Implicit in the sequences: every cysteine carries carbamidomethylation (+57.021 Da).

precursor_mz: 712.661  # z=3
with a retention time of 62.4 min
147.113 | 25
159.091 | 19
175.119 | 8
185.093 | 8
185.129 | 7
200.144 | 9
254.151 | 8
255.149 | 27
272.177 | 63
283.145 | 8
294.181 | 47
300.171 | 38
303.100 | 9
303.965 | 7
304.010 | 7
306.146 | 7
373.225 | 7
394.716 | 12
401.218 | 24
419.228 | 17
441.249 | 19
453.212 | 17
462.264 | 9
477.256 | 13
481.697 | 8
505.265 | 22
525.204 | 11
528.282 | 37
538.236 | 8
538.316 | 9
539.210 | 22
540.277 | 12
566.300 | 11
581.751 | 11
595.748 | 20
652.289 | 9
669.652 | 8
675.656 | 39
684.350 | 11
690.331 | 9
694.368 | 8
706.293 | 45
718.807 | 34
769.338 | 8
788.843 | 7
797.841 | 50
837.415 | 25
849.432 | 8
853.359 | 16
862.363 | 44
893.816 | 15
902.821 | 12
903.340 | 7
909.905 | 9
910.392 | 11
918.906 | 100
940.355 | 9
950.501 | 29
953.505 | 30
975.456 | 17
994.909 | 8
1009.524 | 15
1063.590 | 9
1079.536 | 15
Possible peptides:
1) WLLEGTPSSASEGDEDMRR: 90%
PTMs: none | Elemental formula: C88H138N26O34S | Monoisotopic mass: 2134.9589 Da | Bond coverage: 8 of 18 | Source protein: Paralemmin-1 (PALM, F1N3Q4)
Assigned peaks: 159.09: imm(W) | 175.12: y(1) | 272.18: a(2) | 300.17: b(2) | 462.26: y(3) | 718.81: y(13) 2+ | 769.34: y(14) 2+ | 788.84: y(15)-H2O 2+ | 797.84: y(15) 2+ | 853.36: y(16)-H2O 2+ | 862.36: y(16) 2+ | 909.91: y(17)-H2O 2+ | 910.39: y(17)-NH3 2+ | 918.91: y(17) 2+ | 975.46: y(18) 2+

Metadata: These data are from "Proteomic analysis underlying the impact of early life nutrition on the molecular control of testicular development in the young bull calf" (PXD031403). The material is from Bos taurus. Recorded for this sample: material: testes parenchyma. The proteins underwent trypsin digestion. Spectra were recorded on Q Exactive using HCD fragmentation.